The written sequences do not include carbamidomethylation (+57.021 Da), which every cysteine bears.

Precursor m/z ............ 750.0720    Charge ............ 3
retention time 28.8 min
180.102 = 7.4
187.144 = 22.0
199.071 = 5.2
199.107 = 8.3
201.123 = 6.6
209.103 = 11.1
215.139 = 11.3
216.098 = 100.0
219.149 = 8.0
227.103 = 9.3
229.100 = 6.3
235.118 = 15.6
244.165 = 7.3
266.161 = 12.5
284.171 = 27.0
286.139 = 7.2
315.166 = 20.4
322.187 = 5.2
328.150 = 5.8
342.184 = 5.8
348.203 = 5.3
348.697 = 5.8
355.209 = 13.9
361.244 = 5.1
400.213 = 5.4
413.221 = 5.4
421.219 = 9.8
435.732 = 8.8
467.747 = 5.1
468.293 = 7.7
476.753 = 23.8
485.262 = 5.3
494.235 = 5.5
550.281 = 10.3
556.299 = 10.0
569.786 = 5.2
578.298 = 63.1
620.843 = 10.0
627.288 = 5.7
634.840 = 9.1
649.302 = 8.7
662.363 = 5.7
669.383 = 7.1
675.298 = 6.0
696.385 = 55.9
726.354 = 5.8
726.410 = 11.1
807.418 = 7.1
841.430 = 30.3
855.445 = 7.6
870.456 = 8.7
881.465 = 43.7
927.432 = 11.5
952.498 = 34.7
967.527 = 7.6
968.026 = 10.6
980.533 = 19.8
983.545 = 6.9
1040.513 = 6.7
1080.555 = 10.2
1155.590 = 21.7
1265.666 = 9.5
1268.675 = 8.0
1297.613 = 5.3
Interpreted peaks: 284.171 = y2, 355.209 = y3, 468.293 = y4, 696.385 = y6, 348.697 = y6++, 881.465 = y8, 980.533 = y9, 1265.666 = y12, 967.527 = y18++, 216.098 = b2, 315.166 = b3, 662.363 = b6, 400.213 = b7++, 870.456 = b8, 435.732 = b8++, 983.545 = b9, 1155.590 = b11, 578.298 = b11++, 1268.675 = b12, 634.840 = b12++, 266.161 = y2-H2O, 807.418 = y7-NH3, 199.071 = b2-NH3, 569.786 = b11-NH3++, 209.103 = internal HA, 229.100 = internal PM, 235.118 = internal PH, 286.139 = internal IGD, 322.187 = internal IHA, 342.184 = internal PML, 348.203 = internal PHI, 413.221 = internal PMLA, 485.262 = internal PHIH, 550.281 = internal PMLAH, 556.299 = internal PHIHA, 669.383 = internal PHIHAI, 968.026 = y18++ isotope
What it could be:
#1 TNVPHIHAIGDIVGQPMLAHK 99%
Molecular formula: C100H162N30O27S; Precursor mass error: -0.2 ppm; Matched intensity: 67%; Bonds covered: 13 of 20; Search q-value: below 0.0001; Taxon: Aliivibrio salmonicida; Order not fixed by the main ion series: T1-N2, P4-I6, G10-D11, G14-Q15, P16-M17, H20-K21
Probable co-eluting peptide: VFNEHVSNLEGAPETTYTIK, charge 3, m/z 750.37; its peaks: 361.244 = y3, 627.288 = b5, 726.354 = b6, 855.445 = y7, 927.432 = b8, 952.498 = y8, 1040.513 = b9, 1080.555 = y10, 1297.613 = b12

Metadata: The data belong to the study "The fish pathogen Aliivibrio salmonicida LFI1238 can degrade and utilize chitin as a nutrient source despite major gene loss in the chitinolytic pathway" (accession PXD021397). Taxonomy: Aliivibrio salmonicida LFI1238. Conditions of this sample: strain: LFI1238; medium: minimal medium with 1% beta-chitin as sole carbon source; time: mid-exponential phase. The peptides come from proteins digested with trypsin. These are HCD spectra acquired on Q Exactive.